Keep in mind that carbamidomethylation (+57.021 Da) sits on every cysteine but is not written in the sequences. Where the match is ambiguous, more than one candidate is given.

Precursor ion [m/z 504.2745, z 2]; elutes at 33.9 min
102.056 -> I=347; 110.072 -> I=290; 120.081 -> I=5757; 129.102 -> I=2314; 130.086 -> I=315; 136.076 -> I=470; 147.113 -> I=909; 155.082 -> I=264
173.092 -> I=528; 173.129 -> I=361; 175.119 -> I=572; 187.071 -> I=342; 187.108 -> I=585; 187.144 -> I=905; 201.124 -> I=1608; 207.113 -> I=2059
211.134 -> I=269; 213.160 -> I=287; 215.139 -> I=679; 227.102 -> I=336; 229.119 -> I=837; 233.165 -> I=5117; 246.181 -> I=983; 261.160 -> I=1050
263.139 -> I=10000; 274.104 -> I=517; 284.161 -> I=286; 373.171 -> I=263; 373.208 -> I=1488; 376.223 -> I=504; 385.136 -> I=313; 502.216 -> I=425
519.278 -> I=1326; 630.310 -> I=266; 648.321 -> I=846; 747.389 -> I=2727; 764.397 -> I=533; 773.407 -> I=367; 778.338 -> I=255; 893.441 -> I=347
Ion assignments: [(147.113, "y1"), (246.181, "y2"), (519.278, "y5"), (648.321, "y6"), (747.389, "y7"), (261.160, "b2"), (129.102, "y1-H2O"), (130.086, "y1-NH3"), (630.310, "y6-H2O"), (233.165, "a2"), (187.071, "internal-GE"), (201.124, "internal-VE-CO"), (213.160, "internal-IV"), (229.119, "internal-VE"), (274.104, "internal-ESG"), (373.171, "internal-VESG"), (102.056, "immonium E"), (120.081, "immonium F")]
Ranking:
1. FIVESGEVK (99%)
Monoisotopic mass: 1006.5335 Da
Bond coverage: 5 of 8
Taxon: Homo sapiens
Termini: one end was not made by the enzyme

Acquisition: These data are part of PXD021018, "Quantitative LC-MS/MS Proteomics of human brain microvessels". The sample was obtained from Homo sapiens. The sample: material: brain microvessels; extract: tryptic peptides (FASP). Protein cleavage by trypsin. Tandem mass spectra were obtained on Q Exactive HF by means of HCD fragmentation.